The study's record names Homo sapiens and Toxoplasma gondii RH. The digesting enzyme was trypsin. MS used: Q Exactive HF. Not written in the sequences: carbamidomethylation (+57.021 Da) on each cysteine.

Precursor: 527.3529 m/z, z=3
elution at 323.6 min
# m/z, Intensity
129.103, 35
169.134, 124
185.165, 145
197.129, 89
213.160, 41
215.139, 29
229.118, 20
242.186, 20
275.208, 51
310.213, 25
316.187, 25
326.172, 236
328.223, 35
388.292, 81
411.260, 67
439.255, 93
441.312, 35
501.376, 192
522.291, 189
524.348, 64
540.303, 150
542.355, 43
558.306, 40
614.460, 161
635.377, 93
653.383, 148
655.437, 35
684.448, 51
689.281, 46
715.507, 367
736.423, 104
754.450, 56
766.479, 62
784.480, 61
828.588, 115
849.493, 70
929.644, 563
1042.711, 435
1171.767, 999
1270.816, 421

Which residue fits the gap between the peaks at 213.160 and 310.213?
The step is 97.053; proline (P) has residue mass 97.053 and matches it.

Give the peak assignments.
y2 +KK = 275.208; y3 +L = 388.292; y4 +L = 501.376; y5 +L = 614.460; y6 +T = 715.507; y7 +L = 828.588; y8 +T = 929.644; y10 +EI = 1171.767; y12++ +PV = 684.448; b2 +IV = 213.160; b3 +P = 310.213; y1-H2O = 129.103; a2 = 185.165; int VP-CO = 169.134; int VP = 197.129; int IT = 215.139; int VE = 229.118; int LK = 242.186; int TLT = 316.187; int PVE = 326.172; int ITL = 328.223; int PVEI = 439.255; int PVEIT = 540.303; int PVEITL = 653.383

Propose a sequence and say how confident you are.
IVPVEITLTLLLKK 0.99